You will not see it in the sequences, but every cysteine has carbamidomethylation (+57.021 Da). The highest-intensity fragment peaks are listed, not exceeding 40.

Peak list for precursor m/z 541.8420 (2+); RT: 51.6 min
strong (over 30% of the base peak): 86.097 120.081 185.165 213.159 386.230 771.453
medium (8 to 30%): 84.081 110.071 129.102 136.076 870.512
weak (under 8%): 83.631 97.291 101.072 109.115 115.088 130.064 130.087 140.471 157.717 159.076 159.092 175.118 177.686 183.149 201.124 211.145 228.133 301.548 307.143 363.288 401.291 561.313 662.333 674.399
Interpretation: LVVPLCLLR (99%)
Formula: C50H91N13O11S | Matched intensity: 70% | Bonds covered: 6 of 8 | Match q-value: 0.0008 | From protein: Nucleoside transporter protein (TGGT1_244440, A0A125YNC8) | Location: 373-381 | Precursor neutral mass: 1081.669 Da
Annotated peaks: {"86.097": "immonium L/I", "771.453": "y6", "213.159": "b2", "185.165": "a2", "386.230": "y6^2", "870.512": "y7", "175.118": "y1", "561.313": "y4", "183.149": "int(PL-CO)", "674.399": "y5", "211.145": "int(PL)", "401.291": "y3"}

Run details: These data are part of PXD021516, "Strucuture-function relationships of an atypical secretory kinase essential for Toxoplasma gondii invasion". Species of origin: Toxoplasma gondii GT1. Cleaved with trypsin. Acquisition was done on Q Exactive Plus.